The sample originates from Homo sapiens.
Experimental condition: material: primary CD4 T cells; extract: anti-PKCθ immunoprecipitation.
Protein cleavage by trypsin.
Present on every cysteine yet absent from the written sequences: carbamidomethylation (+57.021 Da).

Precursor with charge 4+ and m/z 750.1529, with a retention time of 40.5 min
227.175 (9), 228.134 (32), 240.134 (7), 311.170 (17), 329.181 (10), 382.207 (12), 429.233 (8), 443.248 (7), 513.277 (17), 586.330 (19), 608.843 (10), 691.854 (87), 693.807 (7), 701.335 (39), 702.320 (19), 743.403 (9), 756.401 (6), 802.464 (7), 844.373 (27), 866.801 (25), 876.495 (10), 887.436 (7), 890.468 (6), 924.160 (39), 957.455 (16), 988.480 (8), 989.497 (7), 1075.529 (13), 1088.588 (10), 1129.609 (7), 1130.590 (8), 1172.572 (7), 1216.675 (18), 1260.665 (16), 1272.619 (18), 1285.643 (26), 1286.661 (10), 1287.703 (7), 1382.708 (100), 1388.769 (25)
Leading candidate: NITAPSRPPPGLTGQKPPLSTWDNSPLR (prob. 0.90)
Mods: none; Calculated monoisotopic mass: 2996.5832 Da; Explained intensity: 57%; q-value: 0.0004; Protein: Trinucleotide repeat-containing gene 6A protein (TNRC6A, Q8NDV7); Position in protein: 1726-1753; Order taken from the database: N1-I2, P5-R7, P8-G11, L12-K16, P18-L19, W22-D23, N24-R28
Identified fragments:
  1382.708 y12+
  691.854 y12++
  924.160 y26+++
  228.134 b2+
  1285.643 y11+
  866.801 y24+++
  586.330 y5+
  311.170 b3-H2O+
  1075.529 y9+
  382.207 b4-H2O+
  329.181 b3+
  1088.588 b11+
  988.480 y8+
  887.436 y7+
  1129.609 y21++
  890.468 y25+++